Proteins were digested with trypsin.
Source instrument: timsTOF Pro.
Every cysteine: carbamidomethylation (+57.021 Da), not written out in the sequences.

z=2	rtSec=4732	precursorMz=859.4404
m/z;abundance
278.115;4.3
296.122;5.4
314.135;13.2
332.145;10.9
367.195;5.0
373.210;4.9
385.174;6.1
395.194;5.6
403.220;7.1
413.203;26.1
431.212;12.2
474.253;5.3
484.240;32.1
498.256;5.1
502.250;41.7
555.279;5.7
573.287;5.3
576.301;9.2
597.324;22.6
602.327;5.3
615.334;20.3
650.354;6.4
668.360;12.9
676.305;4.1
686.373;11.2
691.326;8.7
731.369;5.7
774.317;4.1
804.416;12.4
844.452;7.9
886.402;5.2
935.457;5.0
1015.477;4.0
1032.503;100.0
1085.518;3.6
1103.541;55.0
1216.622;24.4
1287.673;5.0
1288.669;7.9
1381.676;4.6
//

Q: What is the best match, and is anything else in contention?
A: ETTVAIAPMLDDSNLK (0.99)

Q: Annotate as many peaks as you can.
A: 314.135 b3-H2O+, 332.145 b3+, 373.210 int(TTVA), 403.220 a4+, 413.203 b4-H2O+, 431.212 b4+, 474.253 a5+, 484.240 b5-H2O+, 502.250 b5+, 576.301 y5+, 597.324 b6-H2O+, 615.334 b6+, 668.360 b7-H2O+, 686.373 b7+, 691.326 y6+, 804.416 y7+, 935.457 y8+, 1015.477 y9-NH3+, 1032.503 y9+, 1103.541 y10+, 1216.622 y11+, 1287.673 y12+, 1288.669 y12+ isotope

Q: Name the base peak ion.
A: m/z 1032.503 is due to y9+, that is, the last 9 residues (PMLDDSNLK), charge 1+.

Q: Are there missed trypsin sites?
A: It has none.